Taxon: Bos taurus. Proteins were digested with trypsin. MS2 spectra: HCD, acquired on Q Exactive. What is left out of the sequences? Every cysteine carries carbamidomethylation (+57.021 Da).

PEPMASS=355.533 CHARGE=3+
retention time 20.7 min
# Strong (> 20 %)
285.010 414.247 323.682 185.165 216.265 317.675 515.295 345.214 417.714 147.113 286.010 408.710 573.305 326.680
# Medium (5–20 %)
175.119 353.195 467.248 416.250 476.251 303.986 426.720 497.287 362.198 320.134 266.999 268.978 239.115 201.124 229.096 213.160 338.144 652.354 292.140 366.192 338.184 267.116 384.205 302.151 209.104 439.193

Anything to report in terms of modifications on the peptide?
No, none.

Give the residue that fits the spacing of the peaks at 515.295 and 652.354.
The step is 137.059; histidine (H) has residue mass 137.059 and matches it.

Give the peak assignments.
175.119: y1
185.165: a2
209.104: internal-AH
213.160: b2
239.115: internal-HT
317.675: y6-H2O++
320.134: internal-EAH-H2O
326.680: y6++
338.144: internal-EAH
353.195: y7-H2O++
362.198: y7++
414.247: y4
417.714: y8-H2O++
426.720: y8++
439.193: internal-EAHT
467.248: y9-H2O++
476.251: y9++
497.287: y5-H2O
515.295: y5
652.354: y6

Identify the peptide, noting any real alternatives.
#1 LVEAHTPAAR	confident, 99%

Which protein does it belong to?
Ribosomal oxygenase 1 (RIOX1, A5PK74), residues 140 to 149.

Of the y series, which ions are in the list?
y1, y4, y5, y6, y7, y8 and y9.